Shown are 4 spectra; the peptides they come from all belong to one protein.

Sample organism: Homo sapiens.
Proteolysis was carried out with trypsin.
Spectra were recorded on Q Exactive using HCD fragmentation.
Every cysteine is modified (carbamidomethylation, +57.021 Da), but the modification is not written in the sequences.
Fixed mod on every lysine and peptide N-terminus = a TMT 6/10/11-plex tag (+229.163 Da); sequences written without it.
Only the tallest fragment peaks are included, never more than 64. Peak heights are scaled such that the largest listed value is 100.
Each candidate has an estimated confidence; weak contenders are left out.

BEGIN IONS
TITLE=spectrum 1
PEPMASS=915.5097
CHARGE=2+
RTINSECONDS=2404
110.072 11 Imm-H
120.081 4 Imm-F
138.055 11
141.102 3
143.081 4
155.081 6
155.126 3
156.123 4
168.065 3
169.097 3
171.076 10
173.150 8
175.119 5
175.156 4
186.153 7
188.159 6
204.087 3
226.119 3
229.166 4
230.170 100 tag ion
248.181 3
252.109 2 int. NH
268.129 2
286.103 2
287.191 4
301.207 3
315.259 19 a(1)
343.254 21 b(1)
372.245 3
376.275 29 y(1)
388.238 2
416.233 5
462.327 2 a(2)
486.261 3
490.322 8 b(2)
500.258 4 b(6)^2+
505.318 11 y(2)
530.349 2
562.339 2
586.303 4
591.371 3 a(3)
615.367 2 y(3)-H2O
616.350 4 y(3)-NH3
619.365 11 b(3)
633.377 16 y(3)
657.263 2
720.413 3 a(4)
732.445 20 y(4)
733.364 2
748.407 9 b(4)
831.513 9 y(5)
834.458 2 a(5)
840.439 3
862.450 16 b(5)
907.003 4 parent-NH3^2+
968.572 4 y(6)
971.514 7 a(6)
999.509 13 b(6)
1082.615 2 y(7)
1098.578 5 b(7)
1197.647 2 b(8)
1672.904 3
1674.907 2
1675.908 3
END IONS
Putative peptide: IFEENHVVQEK
Certainty: confident, 99%

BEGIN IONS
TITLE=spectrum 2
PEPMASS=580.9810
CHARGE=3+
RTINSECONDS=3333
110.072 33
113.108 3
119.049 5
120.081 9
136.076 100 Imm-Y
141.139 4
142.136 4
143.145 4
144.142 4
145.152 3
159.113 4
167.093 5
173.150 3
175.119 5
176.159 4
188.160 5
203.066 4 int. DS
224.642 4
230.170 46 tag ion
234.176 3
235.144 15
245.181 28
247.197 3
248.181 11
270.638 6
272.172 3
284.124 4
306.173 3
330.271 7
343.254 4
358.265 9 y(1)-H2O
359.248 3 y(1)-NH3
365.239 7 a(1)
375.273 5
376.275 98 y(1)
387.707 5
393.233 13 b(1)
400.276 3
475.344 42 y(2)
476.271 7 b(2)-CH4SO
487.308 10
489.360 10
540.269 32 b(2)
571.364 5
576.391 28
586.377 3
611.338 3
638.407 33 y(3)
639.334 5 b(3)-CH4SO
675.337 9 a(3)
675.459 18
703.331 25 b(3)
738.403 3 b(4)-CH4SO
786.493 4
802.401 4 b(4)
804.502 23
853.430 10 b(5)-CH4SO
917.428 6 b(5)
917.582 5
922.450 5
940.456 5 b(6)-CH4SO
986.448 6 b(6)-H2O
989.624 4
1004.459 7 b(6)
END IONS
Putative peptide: YM[Oxidation]YVDSVYVK
Certainty: confident, 99%

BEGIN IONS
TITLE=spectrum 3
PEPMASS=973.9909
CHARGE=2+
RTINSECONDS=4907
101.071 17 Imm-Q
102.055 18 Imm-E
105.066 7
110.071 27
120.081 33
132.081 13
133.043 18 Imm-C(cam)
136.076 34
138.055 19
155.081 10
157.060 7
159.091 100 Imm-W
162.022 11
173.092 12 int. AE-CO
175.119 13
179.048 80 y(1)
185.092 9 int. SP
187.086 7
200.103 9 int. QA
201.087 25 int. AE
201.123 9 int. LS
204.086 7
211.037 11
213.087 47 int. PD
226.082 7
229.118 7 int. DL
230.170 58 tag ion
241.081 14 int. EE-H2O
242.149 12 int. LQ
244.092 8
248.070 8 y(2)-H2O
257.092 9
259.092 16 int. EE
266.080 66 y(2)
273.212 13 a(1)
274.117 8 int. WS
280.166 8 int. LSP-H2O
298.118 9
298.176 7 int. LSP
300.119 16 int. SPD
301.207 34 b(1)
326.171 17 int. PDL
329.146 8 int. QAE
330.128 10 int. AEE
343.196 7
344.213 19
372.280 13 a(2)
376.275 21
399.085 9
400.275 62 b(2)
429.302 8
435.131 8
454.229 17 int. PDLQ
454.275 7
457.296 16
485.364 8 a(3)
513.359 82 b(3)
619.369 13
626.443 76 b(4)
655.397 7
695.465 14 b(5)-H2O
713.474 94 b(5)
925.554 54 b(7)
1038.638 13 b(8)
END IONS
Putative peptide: AVLLSPDLQAEEWSC
Certainty: confident, 99%

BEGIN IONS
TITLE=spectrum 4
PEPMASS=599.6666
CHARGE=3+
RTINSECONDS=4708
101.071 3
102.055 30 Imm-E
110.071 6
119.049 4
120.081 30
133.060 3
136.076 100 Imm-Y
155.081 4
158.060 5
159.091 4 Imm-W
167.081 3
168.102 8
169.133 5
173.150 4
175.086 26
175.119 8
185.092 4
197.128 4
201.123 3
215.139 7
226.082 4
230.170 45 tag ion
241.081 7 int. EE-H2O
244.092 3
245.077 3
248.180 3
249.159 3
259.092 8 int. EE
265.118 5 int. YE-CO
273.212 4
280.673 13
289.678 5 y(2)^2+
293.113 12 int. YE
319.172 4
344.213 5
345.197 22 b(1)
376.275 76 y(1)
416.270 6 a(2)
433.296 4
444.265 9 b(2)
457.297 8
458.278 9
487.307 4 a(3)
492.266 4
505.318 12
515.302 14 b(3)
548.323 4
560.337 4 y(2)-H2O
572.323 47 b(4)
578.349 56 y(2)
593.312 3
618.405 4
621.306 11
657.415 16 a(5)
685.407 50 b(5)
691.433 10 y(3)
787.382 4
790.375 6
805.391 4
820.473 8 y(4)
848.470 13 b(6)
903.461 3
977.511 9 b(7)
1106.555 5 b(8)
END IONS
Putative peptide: DVAGLYEEIW[Oxidation]K
Certainty: fairly confident, 90%

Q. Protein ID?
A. MAM domain-containing protein 2 (MAMDC2, Q7Z304).

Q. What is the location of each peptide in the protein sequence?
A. AVLLSPDLQAEEWSC (66-80), YMYVDSVYVK (217-226), DVAGLYEEIWK (267-277), IFEENHVVQEK (432-442).

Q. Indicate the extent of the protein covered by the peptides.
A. The coverage comes to 47 of 686 residues, or 7%.